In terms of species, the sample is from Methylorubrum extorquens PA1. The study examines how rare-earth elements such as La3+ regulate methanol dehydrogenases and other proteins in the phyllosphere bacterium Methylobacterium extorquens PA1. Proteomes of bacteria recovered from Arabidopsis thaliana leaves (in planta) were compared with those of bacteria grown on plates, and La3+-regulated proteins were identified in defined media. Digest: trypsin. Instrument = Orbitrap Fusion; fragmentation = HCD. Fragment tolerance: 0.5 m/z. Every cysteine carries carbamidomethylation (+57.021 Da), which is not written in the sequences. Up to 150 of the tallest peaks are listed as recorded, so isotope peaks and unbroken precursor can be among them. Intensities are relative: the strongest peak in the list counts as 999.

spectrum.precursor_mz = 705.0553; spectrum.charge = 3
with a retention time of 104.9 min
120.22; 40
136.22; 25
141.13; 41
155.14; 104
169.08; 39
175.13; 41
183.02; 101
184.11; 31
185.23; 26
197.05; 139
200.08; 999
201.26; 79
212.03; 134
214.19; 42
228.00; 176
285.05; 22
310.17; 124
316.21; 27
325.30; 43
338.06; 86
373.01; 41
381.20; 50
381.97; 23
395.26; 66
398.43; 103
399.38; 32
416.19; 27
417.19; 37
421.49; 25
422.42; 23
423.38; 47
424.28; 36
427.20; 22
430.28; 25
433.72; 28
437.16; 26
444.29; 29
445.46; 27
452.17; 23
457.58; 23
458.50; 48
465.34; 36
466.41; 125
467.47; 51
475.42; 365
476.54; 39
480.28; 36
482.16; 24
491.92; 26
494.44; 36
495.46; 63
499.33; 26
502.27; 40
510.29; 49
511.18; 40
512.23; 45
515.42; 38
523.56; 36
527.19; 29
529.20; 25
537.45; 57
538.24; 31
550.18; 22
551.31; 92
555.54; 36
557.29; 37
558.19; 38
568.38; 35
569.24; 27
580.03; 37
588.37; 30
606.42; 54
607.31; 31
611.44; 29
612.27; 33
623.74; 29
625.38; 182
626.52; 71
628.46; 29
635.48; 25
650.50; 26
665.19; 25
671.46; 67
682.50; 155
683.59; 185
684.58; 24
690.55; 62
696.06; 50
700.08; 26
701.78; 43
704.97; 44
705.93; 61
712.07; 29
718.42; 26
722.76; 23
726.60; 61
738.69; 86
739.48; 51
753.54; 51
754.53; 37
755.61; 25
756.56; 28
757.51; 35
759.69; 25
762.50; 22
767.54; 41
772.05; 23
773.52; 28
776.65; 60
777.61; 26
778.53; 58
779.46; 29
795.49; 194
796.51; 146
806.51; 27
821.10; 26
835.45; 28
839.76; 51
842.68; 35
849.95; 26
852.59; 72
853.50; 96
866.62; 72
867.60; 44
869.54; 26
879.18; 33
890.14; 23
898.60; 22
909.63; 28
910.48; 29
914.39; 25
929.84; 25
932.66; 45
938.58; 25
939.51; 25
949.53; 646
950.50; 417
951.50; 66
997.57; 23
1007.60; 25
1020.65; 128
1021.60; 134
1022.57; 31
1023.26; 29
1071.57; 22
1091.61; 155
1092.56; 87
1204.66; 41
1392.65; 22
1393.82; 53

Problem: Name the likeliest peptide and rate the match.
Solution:
1. NIPVLLAGMLAAPNLGTEYR 0.99

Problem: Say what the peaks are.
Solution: a2 at 200.08; y8 at 949.53; y8 13C at 950.50; y8^2 at 475.42; y5 at 625.38; b2 at 228.00; y10 at 1091.61; y9 at 1020.65; y4-NH3 at 551.31; y10 13C at 1092.56; y2 at 338.06; y6 at 738.69; y7 at 852.59; y5 13C at 626.52; b8 at 778.53; b3 at 325.30; y1 at 175.13; y11 at 1204.66; y4 at 568.38; b8 13C at 779.46; b9 at 909.63; b6 at 650.50; Imm-Y at 136.22; y13 at 1392.65

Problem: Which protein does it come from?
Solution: Putative acyl-CoA thioesterase (TesA-like) (TK0001_1483, A0A2N9AL51), residues 126 to 145 (not unique: other genes encoding it, 1).

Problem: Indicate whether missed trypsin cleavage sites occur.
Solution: The peptide contains none.